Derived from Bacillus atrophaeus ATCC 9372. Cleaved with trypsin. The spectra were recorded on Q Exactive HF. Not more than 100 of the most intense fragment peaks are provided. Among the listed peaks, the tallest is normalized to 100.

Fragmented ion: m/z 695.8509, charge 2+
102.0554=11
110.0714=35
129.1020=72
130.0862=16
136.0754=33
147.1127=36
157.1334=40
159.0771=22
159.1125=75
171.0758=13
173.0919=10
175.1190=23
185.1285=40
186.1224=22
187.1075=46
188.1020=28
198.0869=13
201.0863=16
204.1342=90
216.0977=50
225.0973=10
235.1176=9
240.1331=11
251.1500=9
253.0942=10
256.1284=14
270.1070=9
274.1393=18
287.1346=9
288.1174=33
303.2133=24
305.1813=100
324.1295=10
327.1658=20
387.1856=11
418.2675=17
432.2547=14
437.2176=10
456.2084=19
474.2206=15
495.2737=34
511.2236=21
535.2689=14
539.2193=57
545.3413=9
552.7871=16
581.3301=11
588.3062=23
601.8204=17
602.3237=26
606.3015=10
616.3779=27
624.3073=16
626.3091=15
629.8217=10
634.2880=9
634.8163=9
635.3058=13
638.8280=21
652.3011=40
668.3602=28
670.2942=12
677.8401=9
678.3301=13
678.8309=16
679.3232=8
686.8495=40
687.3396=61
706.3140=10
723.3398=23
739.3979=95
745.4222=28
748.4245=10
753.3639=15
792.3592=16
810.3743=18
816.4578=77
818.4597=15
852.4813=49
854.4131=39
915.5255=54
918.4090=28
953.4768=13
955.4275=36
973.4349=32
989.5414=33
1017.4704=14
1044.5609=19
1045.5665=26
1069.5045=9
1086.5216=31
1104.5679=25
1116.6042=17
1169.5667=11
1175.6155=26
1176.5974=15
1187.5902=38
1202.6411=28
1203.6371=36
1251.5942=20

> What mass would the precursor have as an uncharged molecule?
1389.687 Da [(m/z − 1.00728) × 2].

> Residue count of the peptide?
It contains 13 residues.

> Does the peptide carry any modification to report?
No, none.

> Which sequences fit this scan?
NTADHIASYLTGK
Estimated probability: 99%
Could also be: none

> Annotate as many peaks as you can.
110.0714 = imm H, 129.1020 = y1-H2O+, 130.0862 = y1-NH3+, 136.0754 = imm Y, 147.1127 = y1+, 157.1334 = int. IA-CO, 159.0771 = int. AS, 173.0919 = int. TA, 185.1285 = int. IA, 186.1224 = y2-H2O+, 187.1075 = y2-NH3+, 188.1020 = a2+, 198.0869 = b2-H2O+, 204.1342 = y2+, 216.0977 = b2+, 225.0973 = int. DH-CO, 251.1500 = int. HI, 253.0942 = int. DH, 270.1070 = b3-NH3+, 287.1346 = b3+, 288.1174 = int. TAD, 305.1813 = y3+, 324.1295 = int. ADH, 418.2675 = y4+, 437.2176 = int. ADHI, 495.2737 = y9++, 511.2236 = a5+, 539.2193 = b5+, 552.7871 = y10++, 581.3301 = y5+, 588.3062 = y11++, 624.3073 = a6+, 629.8217 = y12-H2O++, 634.2880 = b6-H2O+, 638.8280 = y12++, 652.3011 = b6+, 668.3602 = y6+, 686.8495 = prec-H2O++, 687.3396 = prec-NH3++, 706.3140 = b7-NH3+, 723.3398 = b7+, 739.3979 = y7+, 792.3592 = b8-H2O+, 810.3743 = b8+, 852.4813 = y8+, 955.4275 = b9-H2O+, 973.4349 = b9+, 989.5414 = y9+, 1086.5216 = b10+, 1104.5679 = y10+, 1169.5667 = b11-H2O+, 1175.6155 = y11+
Probably co-isolated: SVSAEVAEAIEKR/2 at m/z 694.87, with 175.1190 = y1+, 274.1393 = b3+, 303.2133 = y2+, 432.2547 = y3+, 474.2206 = b5+, 545.3413 = y4+, 616.3779 = y5+, 745.4222 = y6+, 816.4578 = y7+, 915.5255 = y8+, 1044.5609 = y9+, 1202.6411 = y11+